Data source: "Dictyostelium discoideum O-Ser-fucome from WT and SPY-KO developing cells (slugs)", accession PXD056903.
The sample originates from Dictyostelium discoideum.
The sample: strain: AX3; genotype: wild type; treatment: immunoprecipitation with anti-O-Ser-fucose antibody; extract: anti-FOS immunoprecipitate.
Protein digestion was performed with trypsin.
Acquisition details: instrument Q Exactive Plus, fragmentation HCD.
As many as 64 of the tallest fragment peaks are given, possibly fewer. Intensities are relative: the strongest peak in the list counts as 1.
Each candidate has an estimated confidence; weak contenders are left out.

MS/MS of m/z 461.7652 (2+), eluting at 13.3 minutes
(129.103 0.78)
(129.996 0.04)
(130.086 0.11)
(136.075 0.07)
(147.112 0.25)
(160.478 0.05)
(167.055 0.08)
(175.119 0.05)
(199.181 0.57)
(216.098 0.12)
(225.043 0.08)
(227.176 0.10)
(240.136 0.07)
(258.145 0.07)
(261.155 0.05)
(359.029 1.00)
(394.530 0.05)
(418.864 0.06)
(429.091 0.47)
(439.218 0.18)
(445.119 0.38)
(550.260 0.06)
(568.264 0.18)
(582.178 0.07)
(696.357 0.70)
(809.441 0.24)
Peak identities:
147.112 y1
439.218 y3
568.264 y4
696.357 y5
809.441 y6
227.176 b2
129.103 y1-18
130.086 y1-17
258.145 y2-18
199.181 a2
136.075 Imm-Y
Match: IIKEYEK (0.99)
Modifications: none
Formula: C43H71N9O13
Explained intensity: 55%
Backbone bonds with an ion: 5 of 6
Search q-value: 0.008
Source protein: V-type proton ATPase subunit E (vatE, O00780)
Position in protein: 51-57